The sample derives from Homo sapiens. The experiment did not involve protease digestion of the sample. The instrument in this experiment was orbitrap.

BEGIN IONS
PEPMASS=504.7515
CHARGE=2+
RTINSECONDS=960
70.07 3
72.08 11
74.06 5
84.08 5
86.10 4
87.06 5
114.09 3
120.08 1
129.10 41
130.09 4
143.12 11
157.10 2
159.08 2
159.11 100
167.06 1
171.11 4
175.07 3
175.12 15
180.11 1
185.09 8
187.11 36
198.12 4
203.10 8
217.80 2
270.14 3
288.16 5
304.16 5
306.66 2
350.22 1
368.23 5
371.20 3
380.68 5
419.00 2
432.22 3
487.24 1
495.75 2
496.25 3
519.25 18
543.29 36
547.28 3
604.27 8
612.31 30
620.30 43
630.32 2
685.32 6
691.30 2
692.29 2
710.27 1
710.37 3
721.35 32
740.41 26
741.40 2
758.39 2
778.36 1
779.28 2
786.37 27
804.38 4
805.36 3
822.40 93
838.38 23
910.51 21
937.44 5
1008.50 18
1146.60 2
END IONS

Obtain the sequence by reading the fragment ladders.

The precursor is at m/z 504.7515, its charge is 2+, and its neutral mass is 1007.488 Da.

y ions, from the C-terminus, starting at water plus a proton (19.018):
y1 175.12: +156.10 = R
y2 304.16: +129.04 = E
y3 432.22: +128.06 = Q
y4 519.25: +87.03 = S
y5 620.30: +101.05 = T
y6 721.35: +101.05 = T
y7 822.40: +101.05 = T
Mass difference, last y ion to MH+: 186.10 = a gap, perhaps W, or S + V

b ions, from the N-terminus, starting at a proton (1.007):
b2 187.11: +186.10 = a gap, perhaps S + V
b3 288.16: +101.05 = T

Together the steps give (186.10 Da)TTTSQER, with each open stretch written as its mass.

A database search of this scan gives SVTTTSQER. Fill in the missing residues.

186.10 Da is SV, whose residues add up to 186.100.
The peptide's calculated mass is 1007.488 Da.

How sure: 99%
Ions assigned: 72.08 (Imm-V), 74.06 (Imm-T), 159.11 (a2), 175.12 (y1), 185.09 (int(TT-H2O)), 187.11 (b2), 203.10 (int(TT)), 270.14 (b3-H2O), 288.16 (b3), 304.16 (y2), 432.22 (y3), 519.25 (y4), 620.30 (y5), 721.35 (y6), 822.40 (y7), 1008.50 (parent)